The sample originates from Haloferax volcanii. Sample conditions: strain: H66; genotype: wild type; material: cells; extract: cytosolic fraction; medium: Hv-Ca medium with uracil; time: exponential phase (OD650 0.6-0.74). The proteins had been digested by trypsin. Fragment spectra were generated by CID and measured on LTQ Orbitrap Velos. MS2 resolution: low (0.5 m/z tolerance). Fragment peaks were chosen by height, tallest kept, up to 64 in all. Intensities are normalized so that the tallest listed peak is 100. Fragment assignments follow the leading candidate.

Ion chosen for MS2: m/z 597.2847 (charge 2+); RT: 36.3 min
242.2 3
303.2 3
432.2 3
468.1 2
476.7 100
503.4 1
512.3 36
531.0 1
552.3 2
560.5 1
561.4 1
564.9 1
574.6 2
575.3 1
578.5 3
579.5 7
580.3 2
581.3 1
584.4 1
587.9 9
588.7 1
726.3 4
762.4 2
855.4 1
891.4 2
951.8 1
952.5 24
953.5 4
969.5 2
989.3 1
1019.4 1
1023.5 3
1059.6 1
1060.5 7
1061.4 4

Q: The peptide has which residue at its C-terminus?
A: R = arginine.

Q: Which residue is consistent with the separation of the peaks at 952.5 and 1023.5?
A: The observed gap, 71.0, agrees with the residue mass of alanine (A), 71.0.

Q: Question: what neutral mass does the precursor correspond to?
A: The expression (m/z − 1.00728) × 2 evaluates to 1192.555 Da.

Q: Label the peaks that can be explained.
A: 303.2 is y2 | 432.2 is y3 | 726.3 is y5 | 952.5 is y7 | 476.7 is y7²⁺ | 1023.5 is y8 | 512.3 is y8²⁺ | 242.2 is b3 | 762.4 is b7 | 891.4 is b8 | 1019.4 is b9 | 587.9 is parent-H2O²⁺ | 953.5 is y7+i

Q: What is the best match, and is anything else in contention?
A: GLAPEMYEQR - high, 99%

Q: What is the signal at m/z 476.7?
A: m/z 476.7 is due to y7²⁺, that is, the last 7 residues (PEMYEQR), charge 2+.

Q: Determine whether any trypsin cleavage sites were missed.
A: None were missed.

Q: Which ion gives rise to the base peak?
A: m/z 476.7 is due to y7²⁺, that is, the last 7 residues (PEMYEQR), charge 2+.